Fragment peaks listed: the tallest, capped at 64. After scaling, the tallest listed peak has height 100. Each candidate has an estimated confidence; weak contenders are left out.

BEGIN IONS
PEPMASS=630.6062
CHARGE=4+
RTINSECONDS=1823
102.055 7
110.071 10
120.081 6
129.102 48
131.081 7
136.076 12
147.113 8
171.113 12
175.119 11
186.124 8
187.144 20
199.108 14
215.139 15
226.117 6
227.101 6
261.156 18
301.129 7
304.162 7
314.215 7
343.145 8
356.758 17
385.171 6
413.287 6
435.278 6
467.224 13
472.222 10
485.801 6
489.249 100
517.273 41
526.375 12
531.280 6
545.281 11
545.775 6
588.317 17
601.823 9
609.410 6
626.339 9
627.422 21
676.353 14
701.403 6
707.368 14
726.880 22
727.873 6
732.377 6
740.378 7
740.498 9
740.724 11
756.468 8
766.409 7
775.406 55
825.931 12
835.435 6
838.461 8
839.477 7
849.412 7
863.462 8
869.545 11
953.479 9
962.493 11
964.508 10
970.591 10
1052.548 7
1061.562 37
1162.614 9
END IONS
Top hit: GKKVITIETPTGELVDHLVPMNK
Estimated probability: 0.99
Elemental formula: C112H191N29O34S | Calculated mass: 2518.3829 Da | Mass error: +5.1 ppm | Bond coverage: 18 of 22 | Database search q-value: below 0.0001 | Protein match: DNA-directed RNA polymerase subunit beta' (rpoC, B2UQY1) | Neutral mass: 2518.396 Da
Assigned peaks:
mz,ion
147.113,y1+
261.156,y2+
131.081,y2++
489.249,y4+
588.317,y5+
701.403,y6+
838.461,y7+
953.479,y8+
1052.548,y9+
676.353,y12++
726.880,y13++
775.406,y14++
517.273,y14+++
825.931,y15++
186.124,b2+
314.215,b3+
413.287,b4+
526.375,b5+
627.422,b6+
740.498,b7+
869.545,b8+
435.278,b8++
970.591,b9+
485.801,b9++
129.102,y1-H2O+
472.222,y4-NH3+
766.409,y14-H2O++
609.410,b6-H2O+
626.339,p-NH3++++
171.113,int. TP-CO
187.144,int. IT-CO
199.108,int. TP
215.139,int. IT
343.145,int. PMN
385.171,int. PTGE
102.055,imm(E)
110.071,imm(H)

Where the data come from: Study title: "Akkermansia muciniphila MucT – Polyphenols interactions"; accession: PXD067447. The sample analysed here came from Akkermansia muciniphila ATCC BAA-835. The sample was digested using trypsin. Fragmentation by HCD; spectra measured on Orbitrap Exploris 480.